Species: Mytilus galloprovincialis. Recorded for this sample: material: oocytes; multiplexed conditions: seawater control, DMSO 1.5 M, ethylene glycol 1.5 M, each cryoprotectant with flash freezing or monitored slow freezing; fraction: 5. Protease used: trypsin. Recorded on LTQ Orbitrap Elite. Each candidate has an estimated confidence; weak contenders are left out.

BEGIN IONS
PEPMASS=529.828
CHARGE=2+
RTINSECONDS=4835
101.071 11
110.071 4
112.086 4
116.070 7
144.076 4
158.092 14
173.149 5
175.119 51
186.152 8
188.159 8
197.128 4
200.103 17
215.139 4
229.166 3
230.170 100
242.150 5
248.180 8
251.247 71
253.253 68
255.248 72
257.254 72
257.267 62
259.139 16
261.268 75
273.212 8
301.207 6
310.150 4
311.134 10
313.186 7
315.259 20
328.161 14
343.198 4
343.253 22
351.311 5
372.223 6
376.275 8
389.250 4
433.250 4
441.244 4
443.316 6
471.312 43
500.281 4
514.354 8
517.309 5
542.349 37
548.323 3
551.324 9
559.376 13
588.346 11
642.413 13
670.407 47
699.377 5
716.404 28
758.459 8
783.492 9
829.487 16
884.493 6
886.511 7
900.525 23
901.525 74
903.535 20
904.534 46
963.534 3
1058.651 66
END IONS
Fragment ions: 175.12 y1; 389.25 y3; 517.31 y4; 588.35 y5; 716.40 y6; 343.25 b1; 471.31 b2; 542.35 b3; 670.41 b4; 783.49 b5; 158.09 y1-17; 259.14 y2-17; 372.22 y3-17; 500.28 y4-17; 699.38 y6-17; 315.26 a1; 443.32 a2; 514.35 a3; 642.41 a4; 1058.65 precursor; 313.19 internal AQL; 328.16 internal QAQ; 343.20 internal QLT; 441.24 internal QAQL; 101.07 imm(Q); 112.09 imm(R-17); 230.17 whole tag
Ranking: {"[TMT6plex]-IQAQLTR": 0.99}
Mods: a TMT 6/10/11-plex tag on the N-terminus; Calculated monoisotopic mass: 1057.6447 Da; Explained intensity: 42%; Backbone bonds with an ion: 6 of 6; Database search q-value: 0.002; Organism: Mytilus galloprovincialis; Order taken from the database: none